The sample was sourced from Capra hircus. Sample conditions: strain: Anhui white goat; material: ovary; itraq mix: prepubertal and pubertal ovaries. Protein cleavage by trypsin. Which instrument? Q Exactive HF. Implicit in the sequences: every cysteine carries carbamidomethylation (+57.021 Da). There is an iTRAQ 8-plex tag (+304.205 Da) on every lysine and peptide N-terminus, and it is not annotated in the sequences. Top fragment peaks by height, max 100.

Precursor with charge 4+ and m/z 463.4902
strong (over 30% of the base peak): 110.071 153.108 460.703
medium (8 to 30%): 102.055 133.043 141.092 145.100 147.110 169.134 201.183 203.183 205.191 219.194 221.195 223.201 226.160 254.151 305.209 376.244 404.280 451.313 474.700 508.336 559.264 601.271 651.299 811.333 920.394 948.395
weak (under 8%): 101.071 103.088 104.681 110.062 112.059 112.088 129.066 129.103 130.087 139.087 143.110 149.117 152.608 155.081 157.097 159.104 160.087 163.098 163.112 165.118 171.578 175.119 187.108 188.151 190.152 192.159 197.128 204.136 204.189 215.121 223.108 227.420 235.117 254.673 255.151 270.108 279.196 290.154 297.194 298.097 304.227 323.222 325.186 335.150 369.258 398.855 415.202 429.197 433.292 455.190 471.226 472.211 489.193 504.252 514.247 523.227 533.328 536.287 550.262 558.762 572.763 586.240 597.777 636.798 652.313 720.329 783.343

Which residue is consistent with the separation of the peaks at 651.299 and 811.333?
The observed gap, 160.034, agrees with the residue mass of cysteine (C) with carbamidomethylation, 160.031.

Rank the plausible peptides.
ACDCHPVGAAGK
Confidence: almost certain
Runners-up: none close

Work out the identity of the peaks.
immonium H (110.071), immonium C(cam) (133.043), y1++ (226.160), internal PVG (254.151), y2++ (254.673), intact tag (305.209), internal PVGA (325.186), b1+ (376.244), y1+ (451.313), b5++ (474.700), y2+ (508.336), b6++ (523.227), b2+ (536.287), b7++ (572.763), b8++ (601.271), b9++ (636.798), b3+ (651.299), a4+ (783.343), b4+ (811.333), a5+ (920.394), b5+ (948.395)